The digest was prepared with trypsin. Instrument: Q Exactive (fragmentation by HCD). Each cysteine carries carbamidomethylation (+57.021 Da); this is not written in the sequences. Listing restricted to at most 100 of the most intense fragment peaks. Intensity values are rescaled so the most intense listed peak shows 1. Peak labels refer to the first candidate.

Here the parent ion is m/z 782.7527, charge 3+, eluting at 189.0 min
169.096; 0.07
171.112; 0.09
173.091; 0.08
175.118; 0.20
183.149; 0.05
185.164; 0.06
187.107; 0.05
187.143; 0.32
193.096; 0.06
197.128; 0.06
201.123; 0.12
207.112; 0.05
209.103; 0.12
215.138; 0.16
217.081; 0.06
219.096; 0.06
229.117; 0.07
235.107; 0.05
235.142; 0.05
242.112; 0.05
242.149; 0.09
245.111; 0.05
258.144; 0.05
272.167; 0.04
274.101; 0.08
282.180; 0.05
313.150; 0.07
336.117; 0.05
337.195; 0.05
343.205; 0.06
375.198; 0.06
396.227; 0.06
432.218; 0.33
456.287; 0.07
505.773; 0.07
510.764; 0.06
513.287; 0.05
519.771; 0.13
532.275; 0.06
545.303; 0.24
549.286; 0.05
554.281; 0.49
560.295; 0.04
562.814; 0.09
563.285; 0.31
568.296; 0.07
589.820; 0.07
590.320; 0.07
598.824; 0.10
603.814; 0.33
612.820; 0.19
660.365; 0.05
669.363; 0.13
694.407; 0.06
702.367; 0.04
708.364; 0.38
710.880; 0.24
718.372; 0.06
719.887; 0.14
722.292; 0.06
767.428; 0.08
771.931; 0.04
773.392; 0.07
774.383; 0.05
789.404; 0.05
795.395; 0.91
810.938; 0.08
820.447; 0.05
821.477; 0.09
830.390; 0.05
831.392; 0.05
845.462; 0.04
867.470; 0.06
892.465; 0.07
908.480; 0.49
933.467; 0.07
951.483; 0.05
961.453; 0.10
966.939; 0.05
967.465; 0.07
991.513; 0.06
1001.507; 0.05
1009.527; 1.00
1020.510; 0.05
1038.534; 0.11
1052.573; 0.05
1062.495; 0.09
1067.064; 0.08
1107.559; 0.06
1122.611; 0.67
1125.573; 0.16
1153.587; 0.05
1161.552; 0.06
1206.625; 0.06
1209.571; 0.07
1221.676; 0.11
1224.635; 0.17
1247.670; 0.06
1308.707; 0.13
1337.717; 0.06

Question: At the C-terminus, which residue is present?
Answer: Arginine, i.e. R.

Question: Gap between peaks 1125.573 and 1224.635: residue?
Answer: The distance between the peaks is 99.062, which fits the residue mass of valine (V), 99.068.

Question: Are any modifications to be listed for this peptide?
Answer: Yes, specifically deamidation on Q8.

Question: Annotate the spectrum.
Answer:
mz,ion
175.118,y(1)
375.198,y(3)
432.218,y(4)
545.303,y(5)
708.364,y(6)
795.395,y(7)
908.480,y(8)
1009.527,y(9)
1122.611,y(10)
1221.676,y(11)
1308.707,y(12)
209.103,b(2)
337.195,b(3)
694.407,b(6)
1038.534,b(10)
519.771,b(10)^2
1125.573,b(11)
563.285,b(11)^2
1224.635,b(12)
612.820,b(12)^2
1337.717,b(13)
669.363,b(13)^2
719.887,b(14)^2
991.513,y(9)-H2O
892.465,b(8)-H2O
510.764,b(10)-H2O^2
1107.559,b(11)-H2O
554.281,b(11)-H2O^2
1206.625,b(12)-H2O
603.814,b(12)-H2O^2
710.880,b(14)-H2O^2
767.428,b(15)-H2O^2
810.938,b(16)-H2O^2
169.096,internal SV-H2O
171.112,internal LG
187.107,internal SV
187.143,internal IT-CO
197.128,internal IT-H2O
201.123,internal LS
207.112,internal FS-CO
215.138,internal IT
217.081,internal SQ[Deamidated]
235.107,internal FS
242.149,internal LGA
258.144,internal ASV
274.101,internal SQ[Deamidated]G

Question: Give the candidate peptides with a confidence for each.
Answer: HAKPLFSQ[Deamidated]GASVITLSYLGAER
How sure: 95%

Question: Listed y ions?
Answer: y1, y3, y4, y5, y6, y7, y8, y9, y10, y11 and y12.

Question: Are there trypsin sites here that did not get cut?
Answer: It has none.